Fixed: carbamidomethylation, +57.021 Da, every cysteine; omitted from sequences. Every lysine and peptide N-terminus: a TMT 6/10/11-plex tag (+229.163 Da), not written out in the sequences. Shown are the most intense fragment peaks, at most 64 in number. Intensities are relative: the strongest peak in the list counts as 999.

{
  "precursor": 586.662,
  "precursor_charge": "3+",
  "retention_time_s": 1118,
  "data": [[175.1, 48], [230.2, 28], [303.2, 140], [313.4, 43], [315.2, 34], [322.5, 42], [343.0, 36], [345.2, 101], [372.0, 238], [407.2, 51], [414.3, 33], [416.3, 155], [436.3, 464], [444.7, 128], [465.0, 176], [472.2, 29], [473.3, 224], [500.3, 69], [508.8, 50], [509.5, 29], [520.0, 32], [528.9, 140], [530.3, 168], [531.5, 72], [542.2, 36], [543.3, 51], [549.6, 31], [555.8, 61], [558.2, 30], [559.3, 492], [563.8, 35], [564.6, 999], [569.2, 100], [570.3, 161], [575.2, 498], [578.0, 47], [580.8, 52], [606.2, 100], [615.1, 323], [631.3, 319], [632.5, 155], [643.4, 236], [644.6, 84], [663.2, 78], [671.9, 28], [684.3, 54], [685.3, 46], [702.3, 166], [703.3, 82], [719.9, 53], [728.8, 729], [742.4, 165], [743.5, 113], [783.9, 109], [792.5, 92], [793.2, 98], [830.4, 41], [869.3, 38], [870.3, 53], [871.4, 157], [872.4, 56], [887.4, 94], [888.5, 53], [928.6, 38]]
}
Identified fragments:
m/z 175.1: y1 +R
m/z 303.2: y2 +Q
m/z 416.3: y3 +L
m/z 530.3: y4 +N
m/z 631.3: y5 +T
m/z 702.3: y6 +A
m/z 830.4: y7 +Q
m/z 887.4: y8 +G
m/z 444.7: y8++
m/z 508.8: y9++ +E
m/z 414.3: b2 +LA
m/z 643.4: b4 +TQ
m/z 742.4: b5 +V
m/z 871.4: b6 +E
m/z 436.3: b6++
m/z 928.6: b7 +G
m/z 465.0: b7++
m/z 528.9: b8++ +Q
m/z 564.6: b9++ +A
m/z 615.1: b10++ +T
m/z 671.9: b11++ +N
m/z 728.8: b12++ +L
m/z 792.5: b13++ +Q
m/z 684.3: y6-H2O
m/z 315.2: a1
m/z 531.5: y4 iso1
m/z 632.5: y5 iso1
m/z 703.3: y6 iso1
m/z 872.4: b6 iso1
m/z 888.5: y8 iso1
Candidate peptides:
#1 LATQVEGQATNLQR 0.99
PTMs: only the fixed ones
Elemental formula: C71[13C]4H129N22[15N]O25
Calculated mass: 1756.9635 Da
Cleavages seen: 11 of 13
Protein: Junction plakoglobin (JUP, P14923)
Protein positions: 102-115
Protein's organism: Homo sapiens
Neutral mass: 1756.964 Da
Peptide ends: one end was not made by the enzyme
Stretches of unproven order: L1-A2, T3-Q4

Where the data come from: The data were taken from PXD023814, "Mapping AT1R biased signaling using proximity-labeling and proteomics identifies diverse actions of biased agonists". The sample was obtained from Homo sapiens. The sample: material: cells (streptavidin-enriched proximity-labeled proteins); genotype: doxycycline-inducible AT1R-APEX overexpression; extract: biotin-streptavidin enrichment; method: TMT multiplexed labeling, Orbitrap. The proteins underwent trypsin digestion. Ion dissociation was performed by CID. MS2 resolution: low (0.5 m/z tolerance).